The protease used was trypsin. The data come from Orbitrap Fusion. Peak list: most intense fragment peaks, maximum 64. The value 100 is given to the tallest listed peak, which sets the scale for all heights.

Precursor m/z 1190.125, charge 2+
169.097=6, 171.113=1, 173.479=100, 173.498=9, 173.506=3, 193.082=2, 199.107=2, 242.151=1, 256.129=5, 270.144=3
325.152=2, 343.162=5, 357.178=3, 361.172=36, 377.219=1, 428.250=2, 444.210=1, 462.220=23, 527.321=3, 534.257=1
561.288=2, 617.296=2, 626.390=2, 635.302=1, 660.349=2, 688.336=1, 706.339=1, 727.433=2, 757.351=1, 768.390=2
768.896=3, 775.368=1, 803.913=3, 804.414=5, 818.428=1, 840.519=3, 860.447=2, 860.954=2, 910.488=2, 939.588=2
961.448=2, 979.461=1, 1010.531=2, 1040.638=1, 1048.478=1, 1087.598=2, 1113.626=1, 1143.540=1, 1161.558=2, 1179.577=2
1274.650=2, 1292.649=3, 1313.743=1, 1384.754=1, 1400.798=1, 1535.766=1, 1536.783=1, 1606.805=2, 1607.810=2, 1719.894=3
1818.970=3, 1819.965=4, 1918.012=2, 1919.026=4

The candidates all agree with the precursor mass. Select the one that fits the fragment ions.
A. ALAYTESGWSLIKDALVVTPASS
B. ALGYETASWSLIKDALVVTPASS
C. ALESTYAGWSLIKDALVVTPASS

Answer: B
The counts of b and y ions that match are 19 for A, 23 for B and 19 for C.

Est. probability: 0.99
Peak assignments:
- 193.082: y2
- 242.151: b3
- 256.129: internal PAS
- 270.144: internal TPA
- 343.162: y4-H2O
- 357.178: internal TPAS
- 361.172: y4
- 428.250: internal IKDA
- 444.210: y5-H2O
- 462.220: y5
- 534.257: b5
- 561.288: y6
- 617.296: b6-H2O
- 635.302: b6
- 660.349: y7
- 688.336: b7-H2O
- 706.339: b7
- 768.390: b14++
- 768.896: b14++ iso1
- 775.368: b8-H2O
- 803.913: b15++
- 804.414: b15++ iso1
- 860.447: b16++
- 860.954: b16++ iso1
- 961.448: b9-H2O
- 979.461: b9
- 1048.478: b10-H2O
- 1087.598: y11
- 1161.558: b11-H2O
- 1179.577: b11
- 1274.650: b12-H2O
- 1292.649: b12
- 1313.743: y13
- 1400.798: y14
- 1535.766: b14
- 1606.805: b15
- 1607.810: b15 iso1
- 1719.894: b16
- 1818.970: b17
- 1819.965: b17 iso1
- 1918.012: b18
- 1919.026: b18 iso1